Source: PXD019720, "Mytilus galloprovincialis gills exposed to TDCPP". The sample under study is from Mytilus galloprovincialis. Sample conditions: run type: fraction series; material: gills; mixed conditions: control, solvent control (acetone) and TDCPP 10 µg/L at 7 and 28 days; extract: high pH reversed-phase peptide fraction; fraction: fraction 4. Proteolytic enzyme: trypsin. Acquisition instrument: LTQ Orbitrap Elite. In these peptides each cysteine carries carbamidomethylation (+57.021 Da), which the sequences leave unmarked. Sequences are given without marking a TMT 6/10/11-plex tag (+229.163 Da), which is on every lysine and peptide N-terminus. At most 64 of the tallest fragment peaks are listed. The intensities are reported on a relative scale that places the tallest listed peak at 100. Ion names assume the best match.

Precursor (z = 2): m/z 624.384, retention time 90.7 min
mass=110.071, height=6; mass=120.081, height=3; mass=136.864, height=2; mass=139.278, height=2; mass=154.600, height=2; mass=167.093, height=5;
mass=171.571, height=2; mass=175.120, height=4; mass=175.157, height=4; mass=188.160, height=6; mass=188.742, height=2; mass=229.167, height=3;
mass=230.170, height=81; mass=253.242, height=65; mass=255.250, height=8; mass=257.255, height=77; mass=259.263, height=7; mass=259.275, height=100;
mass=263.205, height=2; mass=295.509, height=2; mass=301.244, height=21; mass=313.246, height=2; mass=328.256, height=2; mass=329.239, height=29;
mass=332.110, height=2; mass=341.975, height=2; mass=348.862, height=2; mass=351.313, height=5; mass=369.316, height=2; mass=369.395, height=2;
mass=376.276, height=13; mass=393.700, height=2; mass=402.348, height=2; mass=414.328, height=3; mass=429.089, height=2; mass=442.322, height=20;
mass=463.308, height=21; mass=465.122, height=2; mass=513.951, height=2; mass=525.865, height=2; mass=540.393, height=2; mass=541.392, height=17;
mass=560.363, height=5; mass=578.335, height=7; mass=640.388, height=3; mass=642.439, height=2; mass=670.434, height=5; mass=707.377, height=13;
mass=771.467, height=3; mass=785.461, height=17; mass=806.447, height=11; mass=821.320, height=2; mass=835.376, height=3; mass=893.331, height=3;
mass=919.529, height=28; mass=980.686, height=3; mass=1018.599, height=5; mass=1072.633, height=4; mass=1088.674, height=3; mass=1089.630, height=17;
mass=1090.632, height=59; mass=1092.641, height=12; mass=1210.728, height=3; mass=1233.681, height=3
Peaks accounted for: 376.276 is y1+; 463.308 is y2+; 578.335 is y3+; 707.377 is y4+; 806.447 is y5+; 919.529 is y6+; 329.239 is b1+; 442.322 is b2+; 541.392 is b3+; 670.434 is b4+; 785.461 is b5+; 301.244 is a1+; 414.328 is a2+; 642.439 is a4+; 332.110 is int(EDS); 230.170 is cleaved tag
Match: VLVEDSK (tentative); or VIVEDSK (tentative)
I/L variants: identical fragment masses.